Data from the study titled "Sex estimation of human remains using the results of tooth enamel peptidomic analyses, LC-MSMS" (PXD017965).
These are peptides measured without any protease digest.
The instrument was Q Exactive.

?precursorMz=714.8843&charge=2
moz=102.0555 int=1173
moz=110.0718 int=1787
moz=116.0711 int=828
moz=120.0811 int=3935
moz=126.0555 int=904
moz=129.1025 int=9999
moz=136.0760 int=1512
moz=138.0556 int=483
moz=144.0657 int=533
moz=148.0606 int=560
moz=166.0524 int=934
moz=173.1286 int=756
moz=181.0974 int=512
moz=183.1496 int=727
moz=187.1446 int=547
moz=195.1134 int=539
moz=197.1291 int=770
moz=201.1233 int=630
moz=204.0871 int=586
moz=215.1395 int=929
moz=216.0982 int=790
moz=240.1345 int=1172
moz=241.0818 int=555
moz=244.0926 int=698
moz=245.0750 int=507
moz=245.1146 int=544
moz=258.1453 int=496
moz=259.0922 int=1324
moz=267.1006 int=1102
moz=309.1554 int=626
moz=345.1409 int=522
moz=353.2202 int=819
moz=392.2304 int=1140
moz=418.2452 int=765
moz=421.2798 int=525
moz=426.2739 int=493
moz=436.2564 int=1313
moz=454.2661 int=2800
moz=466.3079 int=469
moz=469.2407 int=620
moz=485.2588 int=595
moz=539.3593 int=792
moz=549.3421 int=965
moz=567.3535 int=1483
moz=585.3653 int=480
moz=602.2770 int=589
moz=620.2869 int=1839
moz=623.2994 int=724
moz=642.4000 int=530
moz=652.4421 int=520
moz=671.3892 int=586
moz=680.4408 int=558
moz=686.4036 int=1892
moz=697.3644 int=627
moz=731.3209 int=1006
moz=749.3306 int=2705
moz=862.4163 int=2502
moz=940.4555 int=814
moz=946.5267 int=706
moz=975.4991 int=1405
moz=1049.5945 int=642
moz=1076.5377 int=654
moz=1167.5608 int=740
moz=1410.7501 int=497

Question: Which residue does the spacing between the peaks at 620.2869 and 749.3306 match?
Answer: Peak-to-peak difference 129.0437; matches glutamate (E), residue mass 129.0426.

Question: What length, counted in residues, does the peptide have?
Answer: 12 residues in total.

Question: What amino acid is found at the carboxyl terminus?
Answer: Glutamate [E].

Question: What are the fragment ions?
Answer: 148.0606 y1, 620.2869 y5, 749.3306 y6, 862.4163 y7, 975.4991 y8, 1076.5377 y9, 353.2202 b3, 454.2661 b4, 567.3535 b5, 680.4408 b6, 259.0922 y2-H2O, 602.2770 y5-H2O, 731.3209 y6-H2O, 436.2564 b4-H2O, 549.3421 b5-H2O, 197.1291 a2, 426.2739 a4, 539.3593 a5, 652.4421 a6, 345.1409 int TNE, 102.0555 immonium E

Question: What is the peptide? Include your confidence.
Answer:
1) (-17.03)-QIKTLIEKTNEE (0.99)

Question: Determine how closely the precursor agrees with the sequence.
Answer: Calculation gives m/z 714.8827, hence an error of +2.3 ppm.

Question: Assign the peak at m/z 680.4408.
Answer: Ion: b6. m/z: 680.4408. Corresponds to the first 6 residues (QIKTLI), charge 1+.

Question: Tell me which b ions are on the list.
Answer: b3, b4, b5 and b6.

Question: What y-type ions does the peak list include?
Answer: y1, y5, y6, y7, y8 and y9.